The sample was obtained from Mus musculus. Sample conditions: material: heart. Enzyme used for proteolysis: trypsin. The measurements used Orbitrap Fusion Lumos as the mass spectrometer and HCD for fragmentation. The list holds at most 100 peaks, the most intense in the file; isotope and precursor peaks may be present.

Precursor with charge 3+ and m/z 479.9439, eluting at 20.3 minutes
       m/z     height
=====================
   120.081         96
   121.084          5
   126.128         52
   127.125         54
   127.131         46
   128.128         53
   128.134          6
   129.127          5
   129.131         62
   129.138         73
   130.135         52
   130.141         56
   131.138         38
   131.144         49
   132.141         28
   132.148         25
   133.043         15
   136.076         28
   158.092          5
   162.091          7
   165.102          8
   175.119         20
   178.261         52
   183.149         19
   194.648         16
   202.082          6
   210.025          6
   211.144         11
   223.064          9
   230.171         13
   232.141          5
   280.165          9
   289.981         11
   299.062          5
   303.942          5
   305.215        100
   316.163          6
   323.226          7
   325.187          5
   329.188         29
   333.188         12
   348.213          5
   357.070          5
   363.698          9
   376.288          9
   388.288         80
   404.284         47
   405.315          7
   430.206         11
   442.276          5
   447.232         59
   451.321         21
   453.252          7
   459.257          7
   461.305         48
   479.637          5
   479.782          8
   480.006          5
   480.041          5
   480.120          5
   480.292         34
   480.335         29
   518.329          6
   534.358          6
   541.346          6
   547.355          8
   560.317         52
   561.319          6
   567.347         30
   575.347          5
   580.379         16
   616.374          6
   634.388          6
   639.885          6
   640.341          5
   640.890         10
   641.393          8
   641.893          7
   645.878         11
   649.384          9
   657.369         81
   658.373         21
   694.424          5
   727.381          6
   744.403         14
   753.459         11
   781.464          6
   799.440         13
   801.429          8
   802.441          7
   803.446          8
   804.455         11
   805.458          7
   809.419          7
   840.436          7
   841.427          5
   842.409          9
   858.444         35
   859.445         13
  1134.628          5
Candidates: {"FK(+304.21)GGSPLNTGR": "99%"}
Mass error: +2.7 ppm
Matched intensity: 63%
Bond coverage: 10 of 10
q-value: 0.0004
Protein's organism: Mus musculus
Residues whose order the peaks leave open: none
Interpreted peaks:
120.081,Imm-F
121.084,Imm-F iso1
126.128,reporter
127.125,reporter
127.131,reporter
128.128,reporter
128.134,reporter
129.127,reporter
129.131,reporter
129.138,reporter
130.135,reporter
130.141,reporter
131.138,reporter
131.144,reporter
132.141,reporter
132.148,reporter
158.092,y_1-NH3
175.119,y_1
202.082,int. GGS
232.141,y_2
305.215,whole tag
316.163,y_3-NH3
325.187,int. PLN
329.188,y_6²⁺
333.188,y_3
363.698,y_7-H2O²⁺
430.206,y_4-NH3
447.232,y_4
547.355,int. K(+304.21)GG
560.317,y_5
561.319,y_5 iso1
580.379,b_2
634.388,int. K(+304.21)GGS
640.341,y_6-NH3
645.878,y_10²⁺
657.369,y_6
658.373,y_6 iso1
694.424,b_4
727.381,y_7-NH3
744.403,y_7
801.429,y_8
840.436,y_9-H2O
858.444,y_9
859.445,y_9 iso1